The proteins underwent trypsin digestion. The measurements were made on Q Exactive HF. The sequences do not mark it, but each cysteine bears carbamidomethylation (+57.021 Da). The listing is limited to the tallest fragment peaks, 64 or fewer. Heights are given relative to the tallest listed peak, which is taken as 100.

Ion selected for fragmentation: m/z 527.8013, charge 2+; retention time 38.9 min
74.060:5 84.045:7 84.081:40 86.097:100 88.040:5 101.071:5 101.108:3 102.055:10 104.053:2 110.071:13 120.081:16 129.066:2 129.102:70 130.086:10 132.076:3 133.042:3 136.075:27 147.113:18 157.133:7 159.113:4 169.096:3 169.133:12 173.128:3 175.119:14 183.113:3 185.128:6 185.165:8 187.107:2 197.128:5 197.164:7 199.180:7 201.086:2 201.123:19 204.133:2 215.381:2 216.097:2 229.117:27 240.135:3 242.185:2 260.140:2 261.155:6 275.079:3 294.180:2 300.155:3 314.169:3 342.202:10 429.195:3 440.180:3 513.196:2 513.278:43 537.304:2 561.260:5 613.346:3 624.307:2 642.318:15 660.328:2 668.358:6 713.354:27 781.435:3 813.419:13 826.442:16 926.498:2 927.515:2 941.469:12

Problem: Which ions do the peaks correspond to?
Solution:
84.045	imm. E-H2O
84.081	imm. K-NH3
86.097	imm. L/I
101.108	a1
102.055	imm. E
120.081	imm. F
129.102	y1-H2O
130.086	y1-NH3
136.075	imm. Y
147.113	y1
242.185	b2
261.155	y2
440.180	int(FEY)
537.304	y4
813.419	y6
926.498	y7

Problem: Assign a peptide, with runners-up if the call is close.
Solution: {"KIFEYLNK": "very strong, 99%"}
Probably co-isolated: IDLAEPSGPR (2+, m/z 527.78): y1 175.119, b2 229.117, b3 342.202, y5 513.278, y6 642.318, y7 713.354, y8 826.442, y9 941.469